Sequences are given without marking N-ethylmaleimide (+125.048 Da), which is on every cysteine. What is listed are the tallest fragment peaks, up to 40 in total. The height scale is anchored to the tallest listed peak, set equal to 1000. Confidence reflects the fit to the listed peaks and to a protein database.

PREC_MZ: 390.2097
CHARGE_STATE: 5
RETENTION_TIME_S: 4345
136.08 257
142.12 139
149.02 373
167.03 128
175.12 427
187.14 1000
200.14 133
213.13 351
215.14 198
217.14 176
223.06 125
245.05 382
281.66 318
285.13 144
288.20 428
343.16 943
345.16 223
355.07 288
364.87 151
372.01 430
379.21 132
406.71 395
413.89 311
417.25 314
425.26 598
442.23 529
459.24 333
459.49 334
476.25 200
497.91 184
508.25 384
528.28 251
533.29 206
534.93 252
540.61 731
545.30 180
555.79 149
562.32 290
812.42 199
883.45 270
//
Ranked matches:
1. LTIKDEHNIASYHHIR | 99%
Modifications: none; Calculated mass: 1946.0122 Da; Precursor error: -0.1 ppm; Share of listed intensity explained: 52%; Bonds covered: 11 of 15; Protein: RNA helicase (Mtr4, Q9Y134); Measured neutral mass: 1946.012 Da
Annotated peaks: 187.14: a2+; 540.61: y13+++; 425.26: y3+; 442.23: y7++; 288.20: y2+; 175.12: y1+; 406.71: y6++; 213.13: y3++; 281.66: y4++; 562.32: y4+; 883.45: y7+; 136.08: immonium Y; 476.25: b8++; 812.42: y6+; 215.14: b2+; 497.91: y12+++; 555.79: y9++; 379.21: b10+++

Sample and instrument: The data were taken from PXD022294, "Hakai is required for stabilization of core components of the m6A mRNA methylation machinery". Species sampled: Drosophila melanogaster. Experimental condition: strain: S2R+; material: cells; genotype: control knockdown (lacZ dsRNA). The enzyme used for digestion was trypsin. Fragmentation: HCD; instrument: Q Exactive Plus.